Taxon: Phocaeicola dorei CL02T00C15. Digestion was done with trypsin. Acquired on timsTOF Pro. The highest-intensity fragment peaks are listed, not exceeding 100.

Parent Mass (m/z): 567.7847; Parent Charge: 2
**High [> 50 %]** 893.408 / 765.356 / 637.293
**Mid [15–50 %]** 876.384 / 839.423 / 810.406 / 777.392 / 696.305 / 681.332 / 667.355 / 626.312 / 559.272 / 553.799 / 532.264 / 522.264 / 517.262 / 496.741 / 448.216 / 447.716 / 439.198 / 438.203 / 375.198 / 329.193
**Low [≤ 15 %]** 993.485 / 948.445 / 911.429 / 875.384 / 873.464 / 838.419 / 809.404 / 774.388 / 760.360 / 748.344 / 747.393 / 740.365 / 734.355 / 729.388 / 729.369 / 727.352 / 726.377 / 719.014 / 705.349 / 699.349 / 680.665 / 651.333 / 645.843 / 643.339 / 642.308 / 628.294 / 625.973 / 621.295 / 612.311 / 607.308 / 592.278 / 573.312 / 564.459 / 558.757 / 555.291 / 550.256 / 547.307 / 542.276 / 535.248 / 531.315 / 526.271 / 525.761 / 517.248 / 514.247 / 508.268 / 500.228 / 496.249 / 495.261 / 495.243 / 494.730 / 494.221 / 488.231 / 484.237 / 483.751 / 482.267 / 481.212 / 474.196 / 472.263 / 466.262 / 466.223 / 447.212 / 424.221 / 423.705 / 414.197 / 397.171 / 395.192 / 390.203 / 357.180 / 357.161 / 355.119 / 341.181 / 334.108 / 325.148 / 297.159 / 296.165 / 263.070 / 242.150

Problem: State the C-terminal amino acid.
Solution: Residue: arginine (R).

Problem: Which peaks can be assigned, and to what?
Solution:
375.198  y3
522.264  y4
637.293  y5
765.356  y6
893.408  y7
447.212  y7(2+)
496.741  y8(2+)
532.264  y9(2+)
242.150  b3
760.360  b7
876.384  y7-17
438.203  y7-18(2+)
488.231  y8-17(2+)
559.272  precursor-17(2+)
447.716  y7(2+) isotope

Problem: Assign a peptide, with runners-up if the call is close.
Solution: AAVQQDFEAR
Est. probability: 99%

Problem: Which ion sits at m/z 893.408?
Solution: m/z: 893.408 | Ion: y7 | Description: the last 7 residues (QQDFEAR), charge 1+

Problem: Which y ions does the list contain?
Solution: y3, y4, y5, y6, y7, y8 and y9.